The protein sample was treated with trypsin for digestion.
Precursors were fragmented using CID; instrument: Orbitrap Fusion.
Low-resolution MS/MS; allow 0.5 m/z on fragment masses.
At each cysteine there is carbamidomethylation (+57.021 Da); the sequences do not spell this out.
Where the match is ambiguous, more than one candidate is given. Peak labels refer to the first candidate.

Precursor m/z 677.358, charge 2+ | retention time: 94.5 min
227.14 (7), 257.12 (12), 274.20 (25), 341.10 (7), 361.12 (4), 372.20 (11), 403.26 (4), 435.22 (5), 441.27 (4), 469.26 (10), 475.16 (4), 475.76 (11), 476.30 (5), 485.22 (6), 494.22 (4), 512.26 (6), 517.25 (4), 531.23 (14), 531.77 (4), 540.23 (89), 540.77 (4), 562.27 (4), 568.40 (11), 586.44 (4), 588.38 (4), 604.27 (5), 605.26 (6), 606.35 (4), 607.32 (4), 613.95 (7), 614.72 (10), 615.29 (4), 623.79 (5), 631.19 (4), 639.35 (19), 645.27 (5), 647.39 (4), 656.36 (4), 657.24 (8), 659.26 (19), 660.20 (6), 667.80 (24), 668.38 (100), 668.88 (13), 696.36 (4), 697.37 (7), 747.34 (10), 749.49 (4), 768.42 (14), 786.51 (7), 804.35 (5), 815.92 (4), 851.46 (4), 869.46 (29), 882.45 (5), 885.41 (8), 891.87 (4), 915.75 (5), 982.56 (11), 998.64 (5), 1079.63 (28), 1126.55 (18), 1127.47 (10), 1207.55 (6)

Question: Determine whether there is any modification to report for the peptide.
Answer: Yes; formylation on the N-terminus.

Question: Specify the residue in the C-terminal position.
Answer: That is lysine (K).

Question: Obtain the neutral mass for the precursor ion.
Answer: 1352.701 Da [(m/z − 1.00728) × 2].

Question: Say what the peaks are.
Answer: b2-H2O = 257.12, y3 = 341.10, b3 = 372.20, y8²⁺ = 435.22, y4 = 469.26, b4 = 485.22, y10²⁺ = 540.23, y5 or b5-H2O = 568.40, b5 = 586.44, y11²⁺ = 613.95, y6 = 639.35, precursor-H2O²⁺ = 668.38, b6-H2O = 697.37, y7 = 768.42, b7 = 786.51, y8-H2O = 851.46, y8 = 869.46, b8 = 885.41, y9 = 982.56, y10 = 1079.63, b11 = 1207.55

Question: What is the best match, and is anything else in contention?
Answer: (+27.99)-VFPLTEAVQGHK
Match confidence: 0.90

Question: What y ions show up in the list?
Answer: y3, y4, y6, y7, y8, y9, y10 and y11.